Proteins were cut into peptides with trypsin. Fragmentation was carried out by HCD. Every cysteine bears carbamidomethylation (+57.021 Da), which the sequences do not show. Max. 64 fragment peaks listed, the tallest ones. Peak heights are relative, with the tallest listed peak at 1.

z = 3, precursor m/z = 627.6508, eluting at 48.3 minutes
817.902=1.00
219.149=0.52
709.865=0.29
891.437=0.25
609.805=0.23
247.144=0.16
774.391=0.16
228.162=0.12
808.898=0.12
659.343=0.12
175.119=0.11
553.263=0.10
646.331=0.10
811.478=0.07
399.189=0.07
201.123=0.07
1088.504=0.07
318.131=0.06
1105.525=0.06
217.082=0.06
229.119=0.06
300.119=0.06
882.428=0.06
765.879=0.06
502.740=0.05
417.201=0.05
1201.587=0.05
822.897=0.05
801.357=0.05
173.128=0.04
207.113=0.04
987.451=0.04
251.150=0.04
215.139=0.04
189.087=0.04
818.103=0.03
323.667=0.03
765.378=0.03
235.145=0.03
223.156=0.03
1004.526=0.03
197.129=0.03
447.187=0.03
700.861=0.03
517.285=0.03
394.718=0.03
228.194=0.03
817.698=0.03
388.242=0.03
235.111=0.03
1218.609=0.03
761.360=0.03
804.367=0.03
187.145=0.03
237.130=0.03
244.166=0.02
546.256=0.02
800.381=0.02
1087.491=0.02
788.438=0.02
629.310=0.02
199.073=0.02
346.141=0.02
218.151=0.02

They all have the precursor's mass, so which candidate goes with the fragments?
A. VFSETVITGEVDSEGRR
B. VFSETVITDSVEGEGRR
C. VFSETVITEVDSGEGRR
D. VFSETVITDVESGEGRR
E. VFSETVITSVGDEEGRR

VFSETVITSVGDEEGRR, option E.

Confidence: 0.99
What each peak is: y1 at 175.119 | y3 at 388.242 | y4 at 517.285 | y5 at 646.331 | y5 2+ at 323.667 | y6 at 761.360 | y9 2+ at 502.740 | y10 at 1105.525 | y10 2+ at 553.263 | y11 at 1218.609 | y11 2+ at 609.805 | y12 2+ at 659.343 | y13 2+ at 709.865 | y14 2+ at 774.391 | y15 2+ at 817.902 | y16 2+ at 891.437 | b2 at 247.144 | y7-NH3 at 801.357 | y9-NH3 at 987.451 | y10-NH3 at 1088.504 | y11-NH3 at 1201.587 | y13-H2O 2+ at 700.861 | y14-H2O 2+ at 765.378 | y14-NH3 2+ at 765.879 | y15-H2O 2+ at 808.898 | y16-H2O 2+ at 882.428 | b5-H2O at 546.256 | a2 at 219.149 | int. TV-CO at 173.128 | int. IT-CO at 187.145 | int. TS at 189.087 | int. IT-H2O at 197.129 | int. SE-H2O at 199.073 | int. TV at 201.123 | int. IT at 215.139 | int. SE at 217.082 | int. SET-H2O at 300.119 | int. SET at 318.131 | int. SETV at 417.201